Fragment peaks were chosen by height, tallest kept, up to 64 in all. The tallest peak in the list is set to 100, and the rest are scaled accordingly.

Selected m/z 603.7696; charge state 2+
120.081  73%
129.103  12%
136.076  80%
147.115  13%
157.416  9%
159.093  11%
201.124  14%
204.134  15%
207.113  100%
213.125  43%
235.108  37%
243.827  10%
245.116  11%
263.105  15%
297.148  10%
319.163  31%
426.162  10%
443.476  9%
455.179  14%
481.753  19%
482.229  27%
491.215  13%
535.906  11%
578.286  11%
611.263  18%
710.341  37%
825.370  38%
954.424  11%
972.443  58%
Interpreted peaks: y1 +K 147.115, y2 +G 204.134, y3 +D 319.163, y4 +Y 482.229, y5 +E 611.263, y6 +V 710.341, y7 +D 825.370, y8 +F 972.443, b2 +AY 235.108, y1-H2O 129.103, y8-H2O 954.424, a2 207.113, int FD 263.105, int FDVE 491.215, imm(F) 120.081, imm(Y) 136.076
Ranked matches: {"AYFDVEYDGK": 0.99}
PTMs: none
Molecular formula: C56H75N11O19
Cleavages seen: 8 of 9
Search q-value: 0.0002
Residues the ladder does not order: A1-Y2

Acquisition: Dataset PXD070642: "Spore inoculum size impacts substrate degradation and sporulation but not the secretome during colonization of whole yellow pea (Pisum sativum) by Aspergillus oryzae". The study covers Lathyrus oleraceus and Aspergillus oryzae RIB40. Experimental condition: material: aqueous extract of colonized pea; time: 7 days; medium: whole yellow pea (solid-state fermentation). Proteins were digested with trypsin. Instrument for these spectra: Orbitrap Exploris 480.